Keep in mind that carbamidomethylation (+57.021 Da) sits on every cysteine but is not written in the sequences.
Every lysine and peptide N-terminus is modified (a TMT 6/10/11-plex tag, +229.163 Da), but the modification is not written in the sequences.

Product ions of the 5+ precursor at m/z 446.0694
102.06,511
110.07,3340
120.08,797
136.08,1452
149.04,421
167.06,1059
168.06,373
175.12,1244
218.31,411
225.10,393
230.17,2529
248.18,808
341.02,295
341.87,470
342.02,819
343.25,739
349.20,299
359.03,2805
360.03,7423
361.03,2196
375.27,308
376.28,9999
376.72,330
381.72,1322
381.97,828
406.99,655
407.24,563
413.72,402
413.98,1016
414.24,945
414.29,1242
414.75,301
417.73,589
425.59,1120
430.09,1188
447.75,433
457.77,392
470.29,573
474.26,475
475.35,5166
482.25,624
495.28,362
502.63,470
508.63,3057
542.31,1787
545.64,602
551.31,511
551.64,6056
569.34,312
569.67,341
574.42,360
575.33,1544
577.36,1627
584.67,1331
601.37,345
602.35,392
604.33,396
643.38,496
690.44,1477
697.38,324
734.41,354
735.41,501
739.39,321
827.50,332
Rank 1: LAYLHSHKDEVVK, probability 99%
Mods: only the fixed ones
Calculated monoisotopic mass: 2225.3141 Da
Mass error: -1.5 ppm
Backbone bonds with an ion: 11 of 12
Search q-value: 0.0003
Peak assignments: imm E = 102.06; imm H = 110.07; imm Y = 136.08; HS internal = 225.10; cleaved tag = 230.17; b1+ = 343.25; y1+ = 376.28; b2+ = 414.29; b6++ = 457.77; b8+++ = 470.29; y2+ = 475.35; b9+++ = 508.63; b10+++ = 551.64; y3+ = 574.42; b3+ = 577.36; b11+++ = 584.67; b4+ = 690.44; HKDE internal = 739.39; b5+ = 827.50

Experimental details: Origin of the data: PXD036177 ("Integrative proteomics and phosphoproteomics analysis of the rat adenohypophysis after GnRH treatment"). Sample: Rattus norvegicus. Experimental condition: material: adenohypophysis; multiplexed conditions: negative control and GnRH (gonadorelin) treated. Protease used: trypsin. Instrument used: Q Exactive HF. Fragmentation used: HCD.